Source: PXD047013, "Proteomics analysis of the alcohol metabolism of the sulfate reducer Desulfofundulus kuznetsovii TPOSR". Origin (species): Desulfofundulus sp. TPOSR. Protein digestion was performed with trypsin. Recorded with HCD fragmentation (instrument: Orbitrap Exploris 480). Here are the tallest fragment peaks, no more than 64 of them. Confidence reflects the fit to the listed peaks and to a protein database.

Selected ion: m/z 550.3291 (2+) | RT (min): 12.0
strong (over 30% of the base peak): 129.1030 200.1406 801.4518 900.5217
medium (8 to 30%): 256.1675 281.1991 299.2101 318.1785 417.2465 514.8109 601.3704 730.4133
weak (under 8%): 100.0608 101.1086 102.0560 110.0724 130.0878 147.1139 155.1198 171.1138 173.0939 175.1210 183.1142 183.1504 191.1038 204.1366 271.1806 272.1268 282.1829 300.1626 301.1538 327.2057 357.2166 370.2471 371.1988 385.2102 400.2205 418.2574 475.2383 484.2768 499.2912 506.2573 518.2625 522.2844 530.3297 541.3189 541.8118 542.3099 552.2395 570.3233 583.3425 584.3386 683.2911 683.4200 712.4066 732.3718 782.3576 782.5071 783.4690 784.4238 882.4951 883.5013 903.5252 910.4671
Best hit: AKVAEALVNGK (confident, 99%)
Chemical formula: C48H86N14O15
Monoisotopic mass: 1098.6397 Da
Explained intensity: 82%
From protein: UPF0251 protein SAMN02745219_01049 (SAMN02745219_01049, A0A1M6DY21)
Precursor neutral mass: 1098.644 Da
Peak annotations: 101.11: K immonium; 102.06: E immonium; 129.10: y1-18; 130.09: y1-17; 147.11: y1; 171.11: internal VA; 183.11: b2-17; 200.14: b2; 204.14: y2; 272.13: internal AEA; 281.20: b3-18; 282.18: b3-17; 299.21: b3; 301.15: y3-17; 318.18: y3; 327.21: internal LVN; 370.25: b4; 385.21: internal AEAL; 400.22: y4-17; 417.25: y4; 499.29: b5; 514.81: y10^2+; 530.33: y5; 541.81: precursor-17^2+; 542.31: precursor-17^2+ 13C; 570.32: b6; 584.34: y6-17; 601.37: y6; 683.42: b7; 712.41: y7-18; 730.41: y7; 784.42: y8-17; 801.45: y8; 883.50: y9-17; 900.52: y9